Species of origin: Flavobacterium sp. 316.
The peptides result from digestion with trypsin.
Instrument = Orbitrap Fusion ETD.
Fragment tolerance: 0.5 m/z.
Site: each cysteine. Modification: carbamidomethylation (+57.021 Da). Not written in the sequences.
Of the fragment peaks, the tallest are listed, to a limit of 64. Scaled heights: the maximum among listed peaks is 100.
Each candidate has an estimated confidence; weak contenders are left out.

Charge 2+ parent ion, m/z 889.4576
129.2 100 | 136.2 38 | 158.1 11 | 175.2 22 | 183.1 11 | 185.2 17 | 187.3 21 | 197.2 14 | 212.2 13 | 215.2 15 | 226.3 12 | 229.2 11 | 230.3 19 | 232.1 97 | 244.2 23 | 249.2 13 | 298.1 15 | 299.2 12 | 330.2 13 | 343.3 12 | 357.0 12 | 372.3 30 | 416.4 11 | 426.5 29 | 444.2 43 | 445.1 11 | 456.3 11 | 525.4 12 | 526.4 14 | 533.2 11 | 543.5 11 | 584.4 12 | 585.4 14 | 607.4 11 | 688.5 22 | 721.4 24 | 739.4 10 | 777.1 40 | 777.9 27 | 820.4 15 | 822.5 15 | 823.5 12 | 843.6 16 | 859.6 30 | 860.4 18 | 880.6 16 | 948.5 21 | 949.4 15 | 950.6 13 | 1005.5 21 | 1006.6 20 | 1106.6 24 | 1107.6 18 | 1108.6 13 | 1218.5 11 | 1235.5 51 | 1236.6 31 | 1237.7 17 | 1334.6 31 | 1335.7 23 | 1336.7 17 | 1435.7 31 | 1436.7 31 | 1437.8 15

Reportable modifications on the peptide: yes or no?
None.

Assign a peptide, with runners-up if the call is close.
KTITVETNAVNYPDGR, probability 0.99

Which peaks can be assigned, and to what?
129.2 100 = n/a | 136.2 38 = imm(Y) | 158.1 11 = y1-NH3 | 175.2 22 = y1 | 183.1 11 = n/a | 185.2 17 = n/a | 187.3 21 = n/a | 197.2 14 = n/a | 212.2 13 = b2-H2O | 215.2 15 = y2-NH3 | 226.3 12 = n/a | 229.2 11 = n/a | 230.3 19 = b2 | 232.1 97 = y2 | 244.2 23 = n/a | 249.2 13 = n/a | 298.1 15 = n/a | 299.2 12 = n/a | 330.2 13 = y3-NH3 | 343.3 12 = b3 | 357.0 12 = n/a | 372.3 30 = n/a | 416.4 11 = a4 | 426.5 29 = n/a | 444.2 43 = y4 | 445.1 11 = y4 M+1 | 456.3 11 = n/a | 525.4 12 = b5-H2O | 526.4 14 = b5-NH3 | 533.2 11 = n/a | 543.5 11 = b5 | 584.4 12 = n/a | 585.4 14 = n/a | 607.4 11 = n/a | 688.5 22 = n/a | 721.4 24 = y6 | 739.4 10 = n/a | 777.1 40 = n/a | 777.9 27 = n/a | 820.4 15 = y7 | 822.5 15 = n/a | 823.5 12 = n/a | 843.6 16 = n/a | 859.6 30 = n/a | 860.4 18 = n/a | 880.6 16 = p-H2O++ | 948.5 21 = n/a | 949.4 15 = n/a | 950.6 13 = n/a | 1005.5 21 = y9 | 1006.6 20 = n/a | 1106.6 24 = y10 | 1107.6 18 = y10 M+1 | 1108.6 13 = n/a | 1218.5 11 = y11-NH3 | 1235.5 51 = y11 | 1236.6 31 = y11 M+1 | 1237.7 17 = n/a | 1334.6 31 = y12 | 1335.7 23 = y12 M+1 | 1336.7 17 = n/a | 1435.7 31 = y13 | 1436.7 31 = y13 M+1 | 1437.8 15 = n/a